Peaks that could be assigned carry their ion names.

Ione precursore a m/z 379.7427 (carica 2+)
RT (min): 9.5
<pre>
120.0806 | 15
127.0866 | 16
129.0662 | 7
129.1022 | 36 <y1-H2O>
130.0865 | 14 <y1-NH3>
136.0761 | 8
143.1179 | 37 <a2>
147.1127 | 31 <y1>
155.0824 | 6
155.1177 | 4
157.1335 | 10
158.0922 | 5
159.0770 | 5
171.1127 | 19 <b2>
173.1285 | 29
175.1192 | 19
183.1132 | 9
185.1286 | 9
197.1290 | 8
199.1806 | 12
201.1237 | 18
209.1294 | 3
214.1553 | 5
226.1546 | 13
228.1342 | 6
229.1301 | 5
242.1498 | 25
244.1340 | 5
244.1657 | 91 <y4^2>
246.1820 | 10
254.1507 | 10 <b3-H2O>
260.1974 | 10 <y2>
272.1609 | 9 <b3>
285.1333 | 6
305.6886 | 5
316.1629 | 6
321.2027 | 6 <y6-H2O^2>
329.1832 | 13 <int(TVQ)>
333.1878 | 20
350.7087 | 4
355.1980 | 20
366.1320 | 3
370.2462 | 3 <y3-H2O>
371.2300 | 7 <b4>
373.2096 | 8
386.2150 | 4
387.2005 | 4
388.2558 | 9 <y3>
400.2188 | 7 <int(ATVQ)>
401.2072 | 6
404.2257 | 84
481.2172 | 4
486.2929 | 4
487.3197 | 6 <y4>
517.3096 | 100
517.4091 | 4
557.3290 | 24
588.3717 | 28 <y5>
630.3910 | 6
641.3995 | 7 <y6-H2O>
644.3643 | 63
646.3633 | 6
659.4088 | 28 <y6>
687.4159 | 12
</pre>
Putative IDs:
* VATVQIK (prob. 0.99)
Precursor mass error: +1.4 ppm
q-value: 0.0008
Neutral mass: 757.471 Da
Order not fixed by the main ion series: none

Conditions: The protein sample was treated with trypsin for digestion. Fragmentation: HCD.